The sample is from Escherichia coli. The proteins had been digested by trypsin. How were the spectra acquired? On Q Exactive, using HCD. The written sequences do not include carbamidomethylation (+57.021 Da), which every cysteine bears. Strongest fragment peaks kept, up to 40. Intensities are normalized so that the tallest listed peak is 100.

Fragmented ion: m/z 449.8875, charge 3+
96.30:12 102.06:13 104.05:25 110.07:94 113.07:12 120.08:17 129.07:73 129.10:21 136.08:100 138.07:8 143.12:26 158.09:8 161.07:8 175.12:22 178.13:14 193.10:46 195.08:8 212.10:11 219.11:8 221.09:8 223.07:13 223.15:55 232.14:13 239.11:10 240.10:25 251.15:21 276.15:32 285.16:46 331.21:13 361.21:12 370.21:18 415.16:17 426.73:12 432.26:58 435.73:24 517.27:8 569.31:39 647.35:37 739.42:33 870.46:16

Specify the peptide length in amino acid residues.
The peptide is 12 residues long.

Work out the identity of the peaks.
ion	m/z
y1 +R	175.12
y2 +G	232.14
y3 +V	331.21
y4 +T	432.26
y5 +H	569.31
y5++	285.16
y7 +GL	739.42
y7++	370.21
y8 +M	870.46
y8++	435.73
y9++ +Y	517.27
y1-NH3	158.09
y5-H2O++	276.15
y7-H2O++	361.21
y8-H2O++	426.73
b2-H2O	240.10
a1	102.06
internal GY-CO	193.10
internal GY	221.09
internal LH-CO	223.15
internal HT	239.11
internal LH	251.15
immonium M	104.05
immonium H	110.07
immonium Y	136.08

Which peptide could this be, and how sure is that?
{"EQGYMGLHTVGR": "very high"}

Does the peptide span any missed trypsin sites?
Missed cleavages: none.

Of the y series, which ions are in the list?
y1, y2, y3, y4, y5, y7, y8 and y9.

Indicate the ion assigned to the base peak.
Peak m/z 136.08 -> immonium Y: the immonium ion of tyrosine.

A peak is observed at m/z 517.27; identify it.
You are looking at y9++ at m/z 517.27, which corresponds to the last 9 residues (YMGLHTVGR), charge 2+.